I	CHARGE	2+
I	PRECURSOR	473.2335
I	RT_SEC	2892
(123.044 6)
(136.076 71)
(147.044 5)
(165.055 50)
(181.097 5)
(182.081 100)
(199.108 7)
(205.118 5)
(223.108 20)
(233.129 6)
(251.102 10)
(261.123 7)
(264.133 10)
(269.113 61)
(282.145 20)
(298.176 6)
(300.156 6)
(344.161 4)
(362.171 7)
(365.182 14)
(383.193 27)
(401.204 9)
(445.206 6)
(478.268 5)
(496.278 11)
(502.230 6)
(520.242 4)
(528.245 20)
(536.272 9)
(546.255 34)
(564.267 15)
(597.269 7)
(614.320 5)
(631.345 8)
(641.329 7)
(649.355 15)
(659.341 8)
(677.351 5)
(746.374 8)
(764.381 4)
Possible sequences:
1. YPTTTISY	0.98
PTMs: none
Elemental formula: C44H64N8O15
Error: +3.5 ppm
Bonds covered: 5 of 7
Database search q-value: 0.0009
Precursor neutral mass: 944.452 Da
Order not shown by the fragments: Y1-P2
Peak annotations: 182.081 [y1], 269.113 [y2], 261.123 [b2], 362.171 [b3], 564.267 [b5], 677.351 [b6], 764.381 [b7], 251.102 [y2-H2O], 344.161 [b3-H2O], 445.206 [b4-H2O], 546.255 [b5-H2O], 659.341 [b6-H2O], 746.374 [b7-H2O], 233.129 [a2], 536.272 [a5], 649.355 [a6], 181.097 [PT-H2O internal], 199.108 [PT internal], 282.145 [PTT-H2O internal], 300.156 [PTT internal], 401.204 [PTTT internal], 136.076 [Y immonium]

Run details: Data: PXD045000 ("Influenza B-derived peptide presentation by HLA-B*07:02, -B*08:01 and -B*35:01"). Material from Homo sapiens was analysed. Enzyme field: none; sample not digested. Tandem mass spectra were obtained on Q Exactive.